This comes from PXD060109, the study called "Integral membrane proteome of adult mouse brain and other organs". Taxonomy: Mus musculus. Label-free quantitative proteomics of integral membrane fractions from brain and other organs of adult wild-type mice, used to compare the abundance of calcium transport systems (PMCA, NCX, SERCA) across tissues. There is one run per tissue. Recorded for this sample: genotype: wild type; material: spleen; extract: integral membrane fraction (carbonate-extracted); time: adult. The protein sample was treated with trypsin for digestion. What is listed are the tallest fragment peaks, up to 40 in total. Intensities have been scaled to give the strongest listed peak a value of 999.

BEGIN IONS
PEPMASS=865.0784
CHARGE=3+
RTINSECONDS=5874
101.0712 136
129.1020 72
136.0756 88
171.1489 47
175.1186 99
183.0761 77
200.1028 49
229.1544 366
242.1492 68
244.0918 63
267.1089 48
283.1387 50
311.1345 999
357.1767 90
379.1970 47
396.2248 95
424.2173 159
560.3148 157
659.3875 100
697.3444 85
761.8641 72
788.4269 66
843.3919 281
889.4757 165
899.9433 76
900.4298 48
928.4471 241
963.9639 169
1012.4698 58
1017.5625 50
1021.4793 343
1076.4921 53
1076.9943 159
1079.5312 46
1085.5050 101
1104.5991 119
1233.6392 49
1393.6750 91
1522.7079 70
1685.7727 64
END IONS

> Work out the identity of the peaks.
175.12 y1; 560.31 y5; 659.39 y6; 788.43 y7; 889.48 y8; 1017.56 y9; 1104.60 y10; 1233.64 y11; 1393.68 y12; 697.34 y12²⁺; 1522.71 y13; 761.86 y13²⁺; 1685.77 y14; 843.39 y14²⁺; 899.94 y15²⁺; 928.45 y16²⁺; 963.96 y17²⁺; 1021.48 y18²⁺; 1085.51 y19²⁺; 183.08 b2; 311.13 b3; 424.22 b4; 1012.47 y18-H2O²⁺; 1076.49 y19-H2O²⁺; 1076.99 y19-NH3²⁺; 283.14 a3; 396.22 a4; 200.10 internal AQ; 242.15 internal QL; 244.09 internal QD; 357.18 internal LQD; 101.07 imm(Q); 136.08 imm(Y)

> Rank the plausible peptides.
{"(pyro)-QAQLQDAGIYEC(cam)ESKTEVGSQLR": "99%"}

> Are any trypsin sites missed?
The count is 1, after K15.

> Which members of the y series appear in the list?
y1, y5, y6, y7, y8, y9, y10, y11, y12, y13, y14, y15, y16, y17, y18 and y19.

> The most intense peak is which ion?
The ion b3 gives the peak at m/z 311.1345; it corresponds to the first 3 residues (QAQ), charge 1+.